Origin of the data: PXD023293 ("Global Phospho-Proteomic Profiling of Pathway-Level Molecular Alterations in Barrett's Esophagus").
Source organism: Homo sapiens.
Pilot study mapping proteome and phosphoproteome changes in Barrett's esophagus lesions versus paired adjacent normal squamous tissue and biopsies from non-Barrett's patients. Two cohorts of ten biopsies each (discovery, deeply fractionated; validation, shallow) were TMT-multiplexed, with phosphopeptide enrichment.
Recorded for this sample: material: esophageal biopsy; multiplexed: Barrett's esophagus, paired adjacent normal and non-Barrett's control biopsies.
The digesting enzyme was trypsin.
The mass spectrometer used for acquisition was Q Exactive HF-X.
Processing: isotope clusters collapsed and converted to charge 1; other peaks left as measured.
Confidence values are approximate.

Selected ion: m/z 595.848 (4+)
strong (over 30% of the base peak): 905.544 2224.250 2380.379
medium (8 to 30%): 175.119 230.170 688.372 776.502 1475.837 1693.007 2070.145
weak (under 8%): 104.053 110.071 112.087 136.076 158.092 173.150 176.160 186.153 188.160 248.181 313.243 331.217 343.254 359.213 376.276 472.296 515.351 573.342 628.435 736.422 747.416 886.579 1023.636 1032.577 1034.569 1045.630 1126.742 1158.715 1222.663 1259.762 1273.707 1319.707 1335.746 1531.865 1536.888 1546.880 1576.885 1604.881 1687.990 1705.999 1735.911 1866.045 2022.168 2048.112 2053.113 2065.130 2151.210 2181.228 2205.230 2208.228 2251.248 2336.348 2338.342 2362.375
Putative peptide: [TMT6plex]-EITDK[TMT6plex]ITTDEMIK[TMT6plex]R
Conf.: firm, 99%
Molecular formula: C95[13C]12H185N22[15N]3O32S
Explained intensity: 59%
Bonds covered: 11 of 13
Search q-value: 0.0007
Species: Homo sapiens
Order taken from the database: T8-D9, I12-K13
Peak annotations: 104.05 is imm. M, 112.09 is imm. R-NH3, 158.09 is y1-NH3, 175.12 is y1, 230.17 is whole tag, 331.22 is a1, 359.21 is b1, 472.30 is b2, 515.35 is y2-NH3, 573.34 is b3, 628.44 is y3-NH3, 688.37 is b4, 776.50 is y4, 905.54 is y5, 1045.63 is b5, 1158.72 is b6, 1222.66 is y8, 1259.76 is b7, 1335.75 is y9, 1475.84 is b9, 1576.89 is a10, 1604.88 is b10, 1693.01 is y10, 1735.91 is b11, 2022.17 is y13, 2380.38 is precursor